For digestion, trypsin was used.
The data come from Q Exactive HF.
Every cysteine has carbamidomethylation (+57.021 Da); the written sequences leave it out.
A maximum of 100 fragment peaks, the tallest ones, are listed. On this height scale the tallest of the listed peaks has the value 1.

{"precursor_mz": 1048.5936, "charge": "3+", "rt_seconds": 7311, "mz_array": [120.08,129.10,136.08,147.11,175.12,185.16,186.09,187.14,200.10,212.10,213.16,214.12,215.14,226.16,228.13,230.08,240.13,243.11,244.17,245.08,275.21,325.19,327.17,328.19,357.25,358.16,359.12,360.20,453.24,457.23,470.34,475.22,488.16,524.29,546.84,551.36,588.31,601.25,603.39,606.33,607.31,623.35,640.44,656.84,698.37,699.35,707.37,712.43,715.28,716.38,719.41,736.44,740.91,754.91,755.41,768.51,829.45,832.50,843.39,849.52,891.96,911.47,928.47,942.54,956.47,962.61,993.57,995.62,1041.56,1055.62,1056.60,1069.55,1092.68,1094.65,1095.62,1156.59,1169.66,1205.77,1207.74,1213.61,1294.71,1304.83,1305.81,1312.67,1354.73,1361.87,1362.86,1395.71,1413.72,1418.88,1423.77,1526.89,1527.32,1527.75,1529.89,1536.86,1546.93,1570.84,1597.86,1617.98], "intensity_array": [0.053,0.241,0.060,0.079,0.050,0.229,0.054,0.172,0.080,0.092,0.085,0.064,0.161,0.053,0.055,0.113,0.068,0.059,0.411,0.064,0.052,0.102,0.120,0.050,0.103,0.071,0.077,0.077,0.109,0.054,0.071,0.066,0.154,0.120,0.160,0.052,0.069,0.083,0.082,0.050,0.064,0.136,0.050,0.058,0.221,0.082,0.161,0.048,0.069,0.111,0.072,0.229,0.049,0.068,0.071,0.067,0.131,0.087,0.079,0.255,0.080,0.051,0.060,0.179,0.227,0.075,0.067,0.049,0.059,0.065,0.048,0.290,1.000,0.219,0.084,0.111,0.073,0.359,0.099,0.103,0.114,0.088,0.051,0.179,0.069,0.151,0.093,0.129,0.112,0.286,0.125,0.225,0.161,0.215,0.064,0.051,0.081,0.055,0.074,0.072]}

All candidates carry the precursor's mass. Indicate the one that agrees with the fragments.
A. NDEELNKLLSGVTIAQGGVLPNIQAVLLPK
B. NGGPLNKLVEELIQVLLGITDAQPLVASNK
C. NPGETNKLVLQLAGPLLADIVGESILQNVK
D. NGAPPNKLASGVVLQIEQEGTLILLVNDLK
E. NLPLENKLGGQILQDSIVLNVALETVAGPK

NDEELNKLLSGVTIAQGGVLPNIQAVLLPK, listed as A. Matching the b and y ions to the spectrum gives 34 for A, 1 for B, 2 for C, 2 for D and 5 for E.

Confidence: almost certain
Identified fragments: y1-H2O at 129.10, y1 at 147.11, internal VL-CO at 185.16, internal QG at 186.09, internal TI-CO at 187.14, internal AQ at 200.10, internal PN at 212.10, internal VL at 213.16, internal GGV at 214.12, internal TI at 215.14, y2-H2O at 226.16, internal LN at 228.13, b2 at 230.08, internal QGG at 243.11, y2 at 244.17, internal DE at 245.08, internal LPN at 325.19, y3 at 357.25, b3 at 359.12, internal PNIQ at 453.24, y4 at 470.34, b4 at 488.16, internal PNIQA at 524.29, y10 2+ at 546.84, b5 at 601.25, y11 2+ at 603.39, b11 2+ at 607.31, internal PNIQAV at 623.35, y6 at 640.44, b12 2+ at 656.84, b13-H2O 2+ at 698.37, b13 2+ at 707.37, b6 at 715.28, b14-H2O 2+ at 754.91, b14-NH3 2+ at 755.41, y7 at 768.51, b7 at 843.39, b17 2+ at 891.96, b18-H2O 2+ at 911.47, a8 at 928.47, b8 at 956.47, y9 at 995.62, a9 at 1041.56, b9 at 1069.55, y10 at 1092.68, y22 2+ at 1094.65, b10 at 1156.59, y11 at 1205.77, b11 at 1213.61, y12 at 1304.83, b12 at 1312.67, y13 at 1361.87, b13-H2O at 1395.71, b13 at 1413.72, y14 at 1418.88, y15-NH3 at 1529.89, y15 at 1546.93, b15 at 1597.86, y16 at 1617.98